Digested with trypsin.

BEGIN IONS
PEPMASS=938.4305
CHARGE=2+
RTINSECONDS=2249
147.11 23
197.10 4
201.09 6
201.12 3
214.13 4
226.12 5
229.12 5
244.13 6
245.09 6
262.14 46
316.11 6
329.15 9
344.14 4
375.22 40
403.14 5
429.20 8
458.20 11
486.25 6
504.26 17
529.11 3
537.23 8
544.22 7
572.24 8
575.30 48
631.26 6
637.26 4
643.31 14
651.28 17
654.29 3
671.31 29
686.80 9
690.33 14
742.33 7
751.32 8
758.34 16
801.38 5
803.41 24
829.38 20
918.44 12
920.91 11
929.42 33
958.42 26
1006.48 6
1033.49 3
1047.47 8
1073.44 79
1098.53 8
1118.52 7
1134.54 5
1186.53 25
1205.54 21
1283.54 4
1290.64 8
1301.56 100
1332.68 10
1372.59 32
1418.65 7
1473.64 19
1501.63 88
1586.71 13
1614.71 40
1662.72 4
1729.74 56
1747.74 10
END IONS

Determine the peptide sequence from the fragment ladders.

Precursor: m/z 938.4305; charge: 2+; neutral mass: 1874.846 Da.

y ladder (C-terminus first), start = water + proton (19.018):
y1 147.11: +128.09 = K
y2 262.14: +115.03 = D
y3 375.22: +113.08 = L/I
y4 504.26: +129.04 = E
y5 575.30: +71.04 = A
y6 690.33: +115.03 = D
y7 803.41: +113.08 = L/I
y8 918.44: +115.03 = D
y10 1118.52: +200.08 = tentatively A + E, or C + P, order unknown
y11 1205.54: +87.02 = S
y13 1418.65: +213.11 = tentatively G + R, or N + V, order unknown
y15 1662.72: +244.07 = tentatively D + E, or M(+15.99) + P, order unknown
Delta mass, final y ion to intact peptide (MH+): 213.13 = tentatively G + R, order unknown

b fragments, read from the N-terminus, starting with one proton (1.007):
b2 214.13: +213.12 = tentatively G + R, or N + V, order unknown
b3 329.15: +115.02 = D
b4 458.20: +129.05 = E
b5 572.24: +114.04 = N
b6 671.31: +99.07 = V
b7 758.34: +87.03 = S
b8 829.38: +71.04 = A
b9 958.42: +129.04 = E
b10 1073.44: +115.02 = D
b11 1186.53: +113.09 = L/I
b12 1301.56: +115.03 = D
b13 1372.59: +71.03 = A
b14 1501.63: +129.04 = E
b15 1614.71: +113.08 = L/I
b16 1729.74: +115.03 = D
Subtracting water and the last b ion from MH+: 128.10 = K

These singly charged ions give only part of the sequence: <gap 213.12>DENVSAEDLDAELDK. L is written for L/I.

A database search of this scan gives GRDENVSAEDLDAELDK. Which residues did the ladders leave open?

The gap of 213.12 is GR, calculated 213.123.
Peptide mass: 1874.849 Da (calculated).

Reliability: firm
Annotation:
147.11  y1
197.10  b2-NH3
201.09  internal AE
201.12  internal DL-CO
214.13  b2
229.12  internal DL
244.13  y2-H2O
262.14  y2
316.11  internal AED
329.15  b3
344.14  internal DLD
375.22  y3
403.14  internal SAED
429.20  internal AEDL
458.20  b4
486.25  y4-H2O
504.26  y4
537.23  b10++
572.24  b5
575.30  y5
643.31  a6
651.28  b12++
654.29  b6-NH3
671.31  b6
686.80  b13++
690.33  y6
751.32  b14++
758.34  b7
801.38  a8
803.41  y7
829.38  b8
918.44  y8
929.42  precursor-H2O++
958.42  b9
1073.44  b10
1118.52  y10
1186.53  b11
1205.54  y11
1283.54  b12-H2O
1301.56  b12
1372.59  b13
1418.65  y13
1473.64  a14
1501.63  b14
1586.71  a15
1614.71  b15
1662.72  y15
1729.74  b16